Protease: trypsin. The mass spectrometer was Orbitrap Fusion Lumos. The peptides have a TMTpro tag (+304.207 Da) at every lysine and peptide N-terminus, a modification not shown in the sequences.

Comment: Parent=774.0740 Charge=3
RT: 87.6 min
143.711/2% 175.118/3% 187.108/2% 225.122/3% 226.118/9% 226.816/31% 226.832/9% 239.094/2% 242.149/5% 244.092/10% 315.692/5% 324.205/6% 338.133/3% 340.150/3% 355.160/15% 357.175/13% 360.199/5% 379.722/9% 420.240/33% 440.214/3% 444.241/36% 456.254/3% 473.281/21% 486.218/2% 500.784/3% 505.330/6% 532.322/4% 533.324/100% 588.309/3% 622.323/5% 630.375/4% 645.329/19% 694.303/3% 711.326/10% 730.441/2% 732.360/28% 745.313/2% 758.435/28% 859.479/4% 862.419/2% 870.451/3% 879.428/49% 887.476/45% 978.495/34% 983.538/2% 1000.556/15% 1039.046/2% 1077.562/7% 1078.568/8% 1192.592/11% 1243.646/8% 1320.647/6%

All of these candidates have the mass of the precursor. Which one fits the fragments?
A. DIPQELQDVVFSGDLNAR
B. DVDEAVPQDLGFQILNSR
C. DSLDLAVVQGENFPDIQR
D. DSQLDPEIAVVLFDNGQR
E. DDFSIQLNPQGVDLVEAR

DIPQELQDVVFSGDLNAR (A). Matched b and y ions: 19 for A, 2 for B, 2 for C, 3 for D and 2 for E.

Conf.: 99%
Assignments:
m/z 175.118: y1
m/z 226.118: int PQ
m/z 242.149: int LQ
m/z 244.092: int QD
m/z 355.160: int PQE
m/z 357.175: int LQD
m/z 360.199: y3
m/z 420.240: b1
m/z 440.214: y8²⁺
m/z 456.254: y4-NH3
m/z 473.281: y4
m/z 486.218: int ELQD
m/z 505.330: a2
m/z 533.324: b2
m/z 588.309: y5
m/z 630.375: b3
m/z 645.329: y6
m/z 711.326: int PQELQD
m/z 730.441: a4
m/z 732.360: y7
m/z 758.435: b4
m/z 859.479: a5
m/z 870.451: b5-NH3
m/z 879.428: y8
m/z 887.476: b5
m/z 978.495: y9
m/z 983.538: b6-NH3
m/z 1000.556: b6
m/z 1077.562: y10
m/z 1078.568: y10 iso1
m/z 1192.592: y11
m/z 1243.646: b8
m/z 1320.647: y12